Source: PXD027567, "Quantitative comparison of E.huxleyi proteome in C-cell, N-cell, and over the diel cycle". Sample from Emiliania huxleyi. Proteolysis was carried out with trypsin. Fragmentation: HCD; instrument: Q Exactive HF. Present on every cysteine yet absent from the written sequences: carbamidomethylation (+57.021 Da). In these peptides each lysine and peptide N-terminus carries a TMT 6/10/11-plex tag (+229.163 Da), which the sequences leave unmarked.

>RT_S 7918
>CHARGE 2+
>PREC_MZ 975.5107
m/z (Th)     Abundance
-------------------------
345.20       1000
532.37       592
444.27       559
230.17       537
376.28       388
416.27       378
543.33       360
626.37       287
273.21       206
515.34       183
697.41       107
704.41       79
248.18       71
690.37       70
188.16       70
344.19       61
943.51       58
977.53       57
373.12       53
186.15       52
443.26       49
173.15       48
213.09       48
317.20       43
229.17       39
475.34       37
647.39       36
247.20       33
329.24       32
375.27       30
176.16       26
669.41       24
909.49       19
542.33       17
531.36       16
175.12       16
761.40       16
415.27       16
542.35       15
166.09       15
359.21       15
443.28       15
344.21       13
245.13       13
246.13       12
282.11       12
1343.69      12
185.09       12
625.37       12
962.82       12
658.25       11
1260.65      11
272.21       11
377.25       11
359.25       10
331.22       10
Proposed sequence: DVVM(+15.99)APDCIGDGVK (confidence 0.99)
PTMs: oxidation on M4
Formula: C77[13C]8H142N18[15N]2O27S2
Theoretical neutral mass: 1949.0004 Da
Mass error: +3.3 ppm
Share of listed intensity explained: 84%
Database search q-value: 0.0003
Precursor neutral mass: 1949.007 Da
Order taken from the database: P6-D7, C8-I9
Peak annotations: 185.09 PD-CO internal | 213.09 PD internal | 230.17 whole tag | 317.20 a1 | 345.20 b1 | 359.25 y1-NH3 | 373.12 PDC internal | 376.28 y1 | 416.27 a2 | 444.27 b2 | 475.34 y2 | 515.34 a3 | 532.37 y3 | 543.33 b3 | 626.37 b4-CH4SO | 647.39 y4 | 658.25 PDCIGD internal | 690.37 b4 | 697.41 b5-CH4SO | 704.41 y5 | 761.40 b5 | 909.49 b7-CH4SO | 943.51 parent-CH4SO^2 | 977.53 y7 | 1260.65 y10 | 1343.69 y11-CH4SO